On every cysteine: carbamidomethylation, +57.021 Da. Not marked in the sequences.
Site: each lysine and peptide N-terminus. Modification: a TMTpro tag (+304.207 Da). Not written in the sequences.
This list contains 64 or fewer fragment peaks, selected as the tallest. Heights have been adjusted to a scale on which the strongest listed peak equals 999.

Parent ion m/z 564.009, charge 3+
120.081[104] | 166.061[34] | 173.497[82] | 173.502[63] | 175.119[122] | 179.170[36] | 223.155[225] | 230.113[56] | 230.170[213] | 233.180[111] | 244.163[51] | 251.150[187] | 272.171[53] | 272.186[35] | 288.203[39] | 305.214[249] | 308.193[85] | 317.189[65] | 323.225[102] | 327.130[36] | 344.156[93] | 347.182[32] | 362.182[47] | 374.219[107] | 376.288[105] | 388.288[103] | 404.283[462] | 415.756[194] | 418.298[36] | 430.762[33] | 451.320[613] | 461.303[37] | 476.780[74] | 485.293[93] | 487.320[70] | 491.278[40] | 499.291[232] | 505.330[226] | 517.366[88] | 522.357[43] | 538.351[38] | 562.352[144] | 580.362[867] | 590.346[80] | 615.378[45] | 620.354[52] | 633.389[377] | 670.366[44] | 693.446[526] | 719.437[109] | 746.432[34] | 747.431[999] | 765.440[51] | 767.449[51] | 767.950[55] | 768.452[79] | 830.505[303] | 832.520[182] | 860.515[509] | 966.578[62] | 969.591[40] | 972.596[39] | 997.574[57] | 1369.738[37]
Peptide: VTQNIHIEK
Est. probability: 0.99
Modifications: only the fixed ones; Elemental formula: C63[13C]14H130N16[15N]4O21; Share of listed intensity explained: 73%; Bond coverage: 8 of 8; Species: Rattus norvegicus
Interpreted peaks:
| m/z | ion |
|---|---|
| 747.431 | b4 |
| 580.362 | y2 |
| 451.320 | y1 |
| 693.446 | y3 |
| 860.515 | b5 |
| 404.283 | b1 |
| 633.389 | b3 |
| 830.505 | y4 |
| 305.214 | cleaved tag |
| 499.291 | b6^2+ |
| 505.330 | b2 |
| 223.155 | int(IH-28) |
| 415.756 | y4^2+ |
| 251.150 | int(IH) |
| 832.520 | a5 |
| 562.352 | y2-18 |
| 719.437 | a4 |
| 376.288 | a1 |
| 344.156 | int(TQN) |
| 487.320 | b2-18 |
| 997.574 | b6 |
| 230.113 | int(TQ) |
| 620.354 | b8^2+ |
| 615.378 | b3-18 |

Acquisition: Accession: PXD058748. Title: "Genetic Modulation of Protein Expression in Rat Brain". The sample is from Rattus norvegicus. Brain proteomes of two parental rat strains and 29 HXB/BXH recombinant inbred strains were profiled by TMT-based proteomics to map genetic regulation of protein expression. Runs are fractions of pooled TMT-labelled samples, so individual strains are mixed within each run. The sample: material: whole brain. Protease used: trypsin. Instrument: Orbitrap Fusion (fragmentation by HCD).